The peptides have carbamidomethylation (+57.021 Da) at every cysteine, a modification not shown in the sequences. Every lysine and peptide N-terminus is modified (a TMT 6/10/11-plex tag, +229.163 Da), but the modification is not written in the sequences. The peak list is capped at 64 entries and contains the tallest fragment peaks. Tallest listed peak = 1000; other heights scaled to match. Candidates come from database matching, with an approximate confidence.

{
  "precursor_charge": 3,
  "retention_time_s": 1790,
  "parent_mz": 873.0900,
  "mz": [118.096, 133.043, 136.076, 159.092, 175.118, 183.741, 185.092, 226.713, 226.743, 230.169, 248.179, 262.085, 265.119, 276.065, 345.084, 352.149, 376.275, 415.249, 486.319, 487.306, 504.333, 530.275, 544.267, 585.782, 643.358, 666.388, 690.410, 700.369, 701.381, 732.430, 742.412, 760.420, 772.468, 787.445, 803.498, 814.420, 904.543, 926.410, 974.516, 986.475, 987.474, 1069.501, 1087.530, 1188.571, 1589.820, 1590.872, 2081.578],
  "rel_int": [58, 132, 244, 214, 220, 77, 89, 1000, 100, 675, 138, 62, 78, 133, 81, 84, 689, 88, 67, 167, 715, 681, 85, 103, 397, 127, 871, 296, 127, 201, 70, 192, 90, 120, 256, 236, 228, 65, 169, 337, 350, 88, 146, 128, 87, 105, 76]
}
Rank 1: GGADLGNGDTTCDSYTLWQK - 0.99
PTMs: only the fixed ones; Chemical formula: C106[13C]8H175N27[15N]2O39S; Precursor mass error: -1.9 ppm; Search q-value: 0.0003; Residues whose order the peaks leave open: G1-A3, G6-N7, G8-D9, C12-Y15
Annotation: 133.043 is imm C(cam), 136.076 is imm Y, 159.092 is imm W, 230.169 is whole tag, 262.085 is TC internal, 265.119 is YT internal, 276.065 is CD internal, 352.149 is SYT internal, 376.275 is y1, 415.249 is b3, 486.319 is y2-H2O, 487.306 is y2-NH3, 504.333 is y2, 530.275 is b4, 643.358 is b5, 690.410 is y3, 803.498 is y4, 814.420 is b7, 904.543 is y5, 986.475 is b9, 987.474 is b9 isotope, 1069.501 is b10-H2O, 1087.530 is b10, 1188.571 is b11

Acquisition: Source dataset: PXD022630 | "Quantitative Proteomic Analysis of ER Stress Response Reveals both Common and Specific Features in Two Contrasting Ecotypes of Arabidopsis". The sample was sourced from Arabidopsis thaliana. The sample: material: whole seedlings. The protease here was trypsin. Fragment spectra were generated by HCD and measured on Q Exactive.